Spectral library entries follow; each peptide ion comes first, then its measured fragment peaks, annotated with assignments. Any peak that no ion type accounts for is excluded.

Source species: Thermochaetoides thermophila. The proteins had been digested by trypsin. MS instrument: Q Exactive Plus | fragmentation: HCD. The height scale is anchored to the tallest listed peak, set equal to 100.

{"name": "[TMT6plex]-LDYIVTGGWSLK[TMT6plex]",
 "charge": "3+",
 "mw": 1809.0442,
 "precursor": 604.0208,
 "peak_list": [[136.075, 2, "imm. Y"], [159.076, 4, "int. TG"], [159.091, 60, "imm. W"], [173.128, 5, "int. VT-CO"], [183.112, 3, "int. VT-H2O"], [201.123, 3, "int. VT"], [216.098, 5, "int. TGG"], [216.113, 6, "int. GW-CO"], [230.170, 10, "cleaved tag"], [244.107, 6, "int. GW"], [301.128, 2, "int. GGW"], [343.254, 3, "b1"], [373.225, 4, "y4-NH3++"], [376.275, 70, "y1"], [402.177, 2, "int. TGGW"], [458.280, 22, "b2"], [489.359, 57, "y2"], [558.380, 4, "y3-H2O"], [576.391, 100, "y3"], [593.349, 6, "a3"], [621.343, 63, "b3"], [706.433, 11, "a4"], [734.427, 94, "b4"], [762.470, 14, "y4"], [805.502, 4, "a5"], [819.492, 13, "y5"], [833.496, 44, "b5"], [876.513, 19, "y6"], [916.533, 4, "b6-H2O"], [934.543, 11, "b6"], [959.553, 2, "y7-H2O"], [973.557, 4, "b7-H2O"], [977.560, 15, "y7"], [991.565, 10, "b7"], [1020.589, 2, "a8"], [1048.586, 36, "b8"], [1303.687, 2, "b10-H2O"]]}
Confidence in the match: very high

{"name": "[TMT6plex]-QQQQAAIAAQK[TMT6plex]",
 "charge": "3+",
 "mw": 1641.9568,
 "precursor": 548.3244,
 "peak_list": [[143.081, 6, "int. AA"], [157.133, 5, "int. AI-CO"], [185.127, 6, "int. AI"], [230.170, 19, "cleaved tag"], [244.157, 4, "y2-NH3++"], [252.669, 5, "y2++"], [288.188, 6, "y3++"], [358.227, 8, "b1"], [376.274, 78, "y1"], [486.286, 16, "b2"], [487.308, 11, "y2-NH3"], [504.333, 49, "y2"], [575.370, 77, "y3"], [614.344, 23, "b3"], [629.383, 4, "y4-NH3"], [646.407, 90, "y4"], [742.400, 23, "b4"], [759.491, 27, "y5"], [785.440, 4, "a5"], [813.439, 32, "b5"], [830.530, 13, "y6"], [856.483, 4, "a6"], [867.451, 4, "b6-NH3"], [884.477, 100, "b6"], [901.568, 6, "y7"], [997.559, 9, "b7"], [1068.593, 6, "b8"]]}
Confidence in the match: very high

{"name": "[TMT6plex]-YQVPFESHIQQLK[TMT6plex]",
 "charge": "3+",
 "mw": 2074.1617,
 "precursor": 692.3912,
 "peak_list": [[110.071, 81, "imm. H"], [120.080, 38, "imm. F"], [136.075, 39, "imm. Y"], [230.170, 100, "cleaved tag"], [376.275, 82, "y1"], [489.358, 32, "y2"], [521.288, 25, "b2"], [600.305, 19, "b8-H2O++"], [609.310, 32, "b8++"], [617.418, 36, "y3"], [620.359, 65, "b3"], [665.852, 19, "b9++"], [728.451, 15, "y4-NH3"], [729.877, 26, "b10++"], [745.476, 84, "y4"], [858.559, 44, "y5"], [864.483, 19, "b5"], [993.523, 38, "b6"], [1062.545, 20, "b7-H2O"], [1080.554, 70, "b7"]]}
Confidence in the match: very high

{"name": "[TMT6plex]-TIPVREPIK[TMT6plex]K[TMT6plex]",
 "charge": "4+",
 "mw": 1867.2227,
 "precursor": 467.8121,
 "peak_list": [[230.170, 61, "cleaved tag"], [331.217, 13, "b1"], [367.269, 12, "y2++"], [376.275, 30, "y1"], [398.765, 25, "b5++"], [423.811, 9, "y3++"], [444.301, 76, "b2"], [463.285, 21, "b6++"], [472.337, 100, "y4++"], [475.647, 12, "y8+++"], [513.342, 8, "y9+++"], [527.854, 8, "y5-H2O++"], [536.859, 38, "y5++"], [606.396, 31, "y6-NH3++"], [640.419, 11, "b4"], [655.929, 8, "y7-NH3++"], [712.969, 14, "y8++"], [779.502, 32, "b5-NH3"]]}
Confidence in the match: very high

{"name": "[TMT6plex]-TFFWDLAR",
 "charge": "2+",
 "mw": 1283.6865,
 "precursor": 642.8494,
 "peak_list": [[112.086, 3, "imm. R-NH3"], [120.081, 13, "imm. F"], [158.092, 7, "y1-NH3"], [159.091, 11, "imm. W"], [175.119, 44, "y1"], [229.128, 8, "y2-NH3"], [230.170, 29, "cleaved tag"], [246.155, 4, "y2"], [302.112, 3, "int. WD"], [303.222, 6, "a1"], [331.217, 15, "b1"], [342.212, 4, "y3-NH3"], [359.239, 67, "y3"], [450.290, 4, "a2"], [457.239, 3, "y4-NH3"], [474.265, 4, "y4"], [478.285, 14, "b2"], [597.359, 6, "a3"], [625.353, 26, "b3"], [633.844, 8, "precursor-H2O++"], [660.344, 6, "y5"], [783.439, 4, "a4"], [807.413, 10, "y6"], [811.429, 6, "b4"], [926.459, 100, "b5"], [954.481, 21, "y7"], [1039.545, 17, "b6"], [1110.572, 13, "b7"]]}
Confidence in the match: very high